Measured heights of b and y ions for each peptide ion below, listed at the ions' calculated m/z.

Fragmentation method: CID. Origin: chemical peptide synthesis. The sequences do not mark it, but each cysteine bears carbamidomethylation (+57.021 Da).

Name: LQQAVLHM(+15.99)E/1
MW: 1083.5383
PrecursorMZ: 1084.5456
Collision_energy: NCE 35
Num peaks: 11
432.155 42 y3
441.246 1 b4
540.314 6 b5
545.239 40 y4
644.307 13 y5
653.398 11 b6
715.344 18 y6
790.457 100 b7
843.403 13 y7
937.492 66 b8
971.461 2 y8

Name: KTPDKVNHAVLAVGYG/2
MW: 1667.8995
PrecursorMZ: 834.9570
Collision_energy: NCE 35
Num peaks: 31
395.193 4 y4
442.230 3 b4
443.743 2 y9²⁺
466.230 3 y5
500.764 1 y10²⁺
550.298 2 y11²⁺
570.325 2 b5
579.314 5 y6
602.346 6 b11²⁺
614.346 3 y12²⁺
637.864 20 b12²⁺
669.393 2 b6
678.382 20 y7
687.399 75 b13²⁺
715.909 29 b14²⁺
720.386 20 y14²⁺
749.419 5 y8
770.910 18 y15²⁺
783.436 13 b7
797.441 100 b15²⁺
886.478 2 y9
920.495 5 b8
991.532 3 b9
1000.521 2 y10
1090.600 14 b10
1099.589 2 y11
1203.684 9 b11
1227.684 6 y12
1274.722 9 b12
1373.790 1 b13
1439.764 5 y14

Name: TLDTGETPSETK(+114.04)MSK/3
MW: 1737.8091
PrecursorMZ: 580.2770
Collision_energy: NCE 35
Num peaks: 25
215.139 13 b2
330.166 5 b3
354.689 1 y5²⁺
431.214 3 b4
462.726 2 y7²⁺
488.235 2 b5
511.253 11 y8²⁺
561.777 14 y9²⁺
607.323 2 y4
617.278 5 b6
626.298 2 y10²⁺
654.809 10 y11²⁺
687.823 2 b12²⁺
705.332 16 y12²⁺
708.371 5 y5
718.325 3 b7
753.343 16 b13²⁺
762.846 100 y13²⁺
796.859 2 b14²⁺
815.378 2 b8
819.388 3 y14²⁺
837.413 1 y6
924.445 1 y7
1021.498 4 y8
1031.453 1 b10